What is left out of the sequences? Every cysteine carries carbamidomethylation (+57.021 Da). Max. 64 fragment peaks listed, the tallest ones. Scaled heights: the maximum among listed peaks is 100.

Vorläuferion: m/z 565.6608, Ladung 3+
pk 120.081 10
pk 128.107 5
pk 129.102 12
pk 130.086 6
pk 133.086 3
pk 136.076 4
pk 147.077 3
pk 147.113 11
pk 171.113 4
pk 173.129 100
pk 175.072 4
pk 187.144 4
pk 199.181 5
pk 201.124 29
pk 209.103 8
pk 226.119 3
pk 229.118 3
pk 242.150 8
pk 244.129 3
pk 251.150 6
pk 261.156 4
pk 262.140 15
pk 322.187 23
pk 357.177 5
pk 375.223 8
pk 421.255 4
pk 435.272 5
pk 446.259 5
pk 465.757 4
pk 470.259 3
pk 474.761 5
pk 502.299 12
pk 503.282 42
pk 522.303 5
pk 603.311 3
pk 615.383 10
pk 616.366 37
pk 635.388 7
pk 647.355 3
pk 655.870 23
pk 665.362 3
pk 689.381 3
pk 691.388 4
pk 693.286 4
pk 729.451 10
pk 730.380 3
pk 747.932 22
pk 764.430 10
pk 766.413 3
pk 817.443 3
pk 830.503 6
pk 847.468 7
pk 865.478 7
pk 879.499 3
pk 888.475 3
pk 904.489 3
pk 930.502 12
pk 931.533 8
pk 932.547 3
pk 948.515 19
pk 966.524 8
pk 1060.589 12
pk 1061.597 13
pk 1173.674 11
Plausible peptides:
1. TVLAHLETTIIGALN[Deamidated]K (very high, 98%)
Modified residues: deamidation on N15
Molecular formula: C76H131N19O24
Calculated mass: 1693.9614 Da
Share of listed intensity explained: 79%
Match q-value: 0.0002
Protein's organism: Cupriavidus necator
Order not fixed by the main ion series: T1-V2
Matched peaks: y1+ at 147.113 | y2+ at 262.140 | y3+ at 375.223 | y4+ at 446.259 | y5+ at 503.282 | y6+ at 616.366 | y7+ at 729.451 | y8+ at 830.503 | y10+ at 1060.589 | y11+ at 1173.674 | y12++ at 655.870 | y13++ at 691.388 | y14++ at 747.932 | b2+ at 201.124 | b5+ at 522.303 | b6+ at 635.388 | b7+ at 764.430 | b8+ at 865.478 | b9+ at 966.524 | y1-H2O+ at 129.102 | y1-NH3+ at 130.086 | y2-H2O+ at 244.129 | y12-NH3++ at 647.355 | b8-H2O+ at 847.468 | b9-H2O+ at 948.515 | b9-H2O++ at 474.761 | b10-H2O+ at 1061.597 | a2+ at 173.129 | internal IG at 171.113 | internal AH at 209.103 | internal LN[Deamidated] at 229.118 | internal IGA at 242.150 | internal HL at 251.150 | internal LAH at 322.187 | internal GALN[Deamidated] at 357.177 | internal VLAH at 421.255 | internal LAHL at 435.272

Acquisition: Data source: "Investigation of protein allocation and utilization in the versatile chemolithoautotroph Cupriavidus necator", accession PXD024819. Species of origin: Cupriavidus necator H16. Experimental condition: strain: H16 (DSM 428); genome: GCA_000009285.2; material: whole cells; setting: chemostat steady state; medium: minimal medium, ammonium limitation (fructose carbon source); dilution rate: 0.25 per hour. Protein digestion was performed with trypsin. MS instrument: Q Exactive HF | fragmentation: HCD.